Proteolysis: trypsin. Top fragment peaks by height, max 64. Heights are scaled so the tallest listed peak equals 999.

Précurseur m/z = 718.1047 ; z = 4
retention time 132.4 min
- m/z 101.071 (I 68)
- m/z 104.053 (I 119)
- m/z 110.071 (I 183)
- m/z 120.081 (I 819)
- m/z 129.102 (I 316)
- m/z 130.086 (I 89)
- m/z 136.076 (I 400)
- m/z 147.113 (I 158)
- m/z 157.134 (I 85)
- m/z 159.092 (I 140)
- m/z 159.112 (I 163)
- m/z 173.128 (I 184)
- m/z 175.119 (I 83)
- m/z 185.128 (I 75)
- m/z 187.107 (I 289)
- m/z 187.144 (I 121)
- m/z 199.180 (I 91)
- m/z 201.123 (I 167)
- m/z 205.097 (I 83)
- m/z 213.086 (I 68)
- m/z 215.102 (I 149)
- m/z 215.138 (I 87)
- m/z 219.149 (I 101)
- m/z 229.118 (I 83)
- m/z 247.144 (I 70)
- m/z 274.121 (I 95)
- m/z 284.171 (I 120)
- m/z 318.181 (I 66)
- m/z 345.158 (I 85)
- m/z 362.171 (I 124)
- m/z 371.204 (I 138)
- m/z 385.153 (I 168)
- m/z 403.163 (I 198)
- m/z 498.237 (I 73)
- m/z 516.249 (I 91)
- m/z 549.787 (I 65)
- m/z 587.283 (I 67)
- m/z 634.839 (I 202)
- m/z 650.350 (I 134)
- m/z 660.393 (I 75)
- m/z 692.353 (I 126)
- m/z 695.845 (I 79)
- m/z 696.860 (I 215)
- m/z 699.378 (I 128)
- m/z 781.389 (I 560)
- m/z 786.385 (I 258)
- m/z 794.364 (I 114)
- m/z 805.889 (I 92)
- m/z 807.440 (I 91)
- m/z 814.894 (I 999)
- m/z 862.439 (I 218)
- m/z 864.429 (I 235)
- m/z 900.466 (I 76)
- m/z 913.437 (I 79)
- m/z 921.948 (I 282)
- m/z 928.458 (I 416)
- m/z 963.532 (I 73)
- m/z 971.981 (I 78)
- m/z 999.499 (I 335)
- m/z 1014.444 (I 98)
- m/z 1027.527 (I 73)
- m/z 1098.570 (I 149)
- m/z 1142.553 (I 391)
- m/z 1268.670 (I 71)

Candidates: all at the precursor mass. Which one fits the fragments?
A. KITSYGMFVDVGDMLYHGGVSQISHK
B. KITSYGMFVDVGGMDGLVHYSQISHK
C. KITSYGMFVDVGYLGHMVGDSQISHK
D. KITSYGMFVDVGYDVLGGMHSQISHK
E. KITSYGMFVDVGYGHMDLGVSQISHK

Option B.

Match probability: 99%
Annotation: [(814.894, "y15^2"), (120.081, "imm(F)"), (781.389, "b7"), (928.458, "b8"), (136.076, "imm(Y)"), (1142.553, "b10"), (999.499, "y8"), (129.102, "y1-18"), (187.107, "int(VD-28)"), (921.948, "y17^2"), (786.385, "y14^2"), (864.429, "y16^2"), (862.439, "y7"), (634.839, "y11^2"), (173.128, "int(IS-28)"), (110.071, "imm(H)"), (201.123, "int(IS)"), (147.113, "y1"), (1098.570, "y9"), (215.102, "int(VD)"), (371.204, "y3"), (650.350, "b6"), (699.378, "y6"), (692.353, "y12^2"), (362.171, "int(FVD)"), (187.144, "int(IT-28)"), (284.171, "y2"), (104.053, "imm(M)"), (219.149, "int(FV-28)"), (805.889, "y15-18^2"), (130.086, "y1-17"), (215.138, "int(IT)"), (345.158, "int(VGGM)"), (913.437, "y17-17^2"), (900.466, "a8"), (1027.527, "b9"), (1268.670, "y11"), (247.144, "int(FV)"), (101.071, "imm(Q)"), (549.787, "y9^2")]